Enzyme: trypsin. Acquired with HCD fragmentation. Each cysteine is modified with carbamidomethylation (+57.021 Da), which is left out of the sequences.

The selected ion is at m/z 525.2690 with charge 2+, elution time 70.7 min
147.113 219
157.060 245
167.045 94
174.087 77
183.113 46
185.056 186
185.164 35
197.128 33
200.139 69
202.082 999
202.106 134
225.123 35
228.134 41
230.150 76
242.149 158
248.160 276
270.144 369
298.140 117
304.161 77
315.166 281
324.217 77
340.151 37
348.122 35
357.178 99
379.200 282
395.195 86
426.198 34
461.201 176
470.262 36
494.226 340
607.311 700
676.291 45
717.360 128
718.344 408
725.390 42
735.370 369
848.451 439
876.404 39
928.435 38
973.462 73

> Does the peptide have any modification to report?
No, none.

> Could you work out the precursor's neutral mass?
Neutral mass: 1048.523 Da; formula: (m/z − 1.00728) × 2.

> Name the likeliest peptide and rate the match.
SNLQLDMTK
Conf.: confident

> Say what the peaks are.
y1 (147.113), y2 (248.160), y3 (379.200), y4 (494.226), y5 (607.311), y5^2 (304.161), y6 (735.370), y7 (848.451), b2 (202.082), b3 (315.166), y2-18 (230.150), y6-18 (717.360), y6-17 (718.344), b2-17 (185.056), b3-17 (298.140), b4-17 (426.198), a2 (174.087), NL-28 internal (200.139), NL internal (228.134), LQ internal (242.149), DMT internal (348.122), QLD internal (357.178), LQLD internal (470.262)

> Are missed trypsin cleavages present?
No site was missed.